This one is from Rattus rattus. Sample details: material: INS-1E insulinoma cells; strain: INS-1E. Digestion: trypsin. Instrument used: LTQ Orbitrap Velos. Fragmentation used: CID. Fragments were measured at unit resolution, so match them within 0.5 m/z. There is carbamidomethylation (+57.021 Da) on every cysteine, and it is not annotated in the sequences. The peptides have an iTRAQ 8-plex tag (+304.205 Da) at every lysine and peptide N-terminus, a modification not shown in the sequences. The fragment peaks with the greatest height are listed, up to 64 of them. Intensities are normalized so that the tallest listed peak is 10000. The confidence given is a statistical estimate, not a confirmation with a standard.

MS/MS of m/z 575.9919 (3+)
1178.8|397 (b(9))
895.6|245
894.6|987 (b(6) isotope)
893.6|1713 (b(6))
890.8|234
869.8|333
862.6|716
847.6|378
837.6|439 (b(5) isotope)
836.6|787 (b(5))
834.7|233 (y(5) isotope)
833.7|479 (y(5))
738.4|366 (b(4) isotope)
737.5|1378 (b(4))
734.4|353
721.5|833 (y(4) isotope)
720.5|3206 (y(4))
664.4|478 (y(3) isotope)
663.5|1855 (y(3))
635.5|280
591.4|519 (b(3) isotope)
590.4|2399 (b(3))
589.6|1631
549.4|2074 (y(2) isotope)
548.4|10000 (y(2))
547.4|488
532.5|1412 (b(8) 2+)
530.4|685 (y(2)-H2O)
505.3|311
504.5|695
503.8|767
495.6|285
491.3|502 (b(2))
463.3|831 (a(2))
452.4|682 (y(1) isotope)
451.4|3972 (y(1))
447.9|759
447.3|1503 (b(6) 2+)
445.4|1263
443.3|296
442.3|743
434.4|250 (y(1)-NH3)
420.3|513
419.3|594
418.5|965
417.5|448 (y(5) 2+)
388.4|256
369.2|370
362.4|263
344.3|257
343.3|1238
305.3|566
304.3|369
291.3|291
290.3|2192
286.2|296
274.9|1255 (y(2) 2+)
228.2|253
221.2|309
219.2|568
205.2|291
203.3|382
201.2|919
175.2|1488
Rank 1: DAVM[Oxidation]VGLGDPK
Reliability: firm
Formula: C61[13C]14H128N18[15N]2O23S; Precursor error: -3.1 ppm; Bond coverage: 9 of 10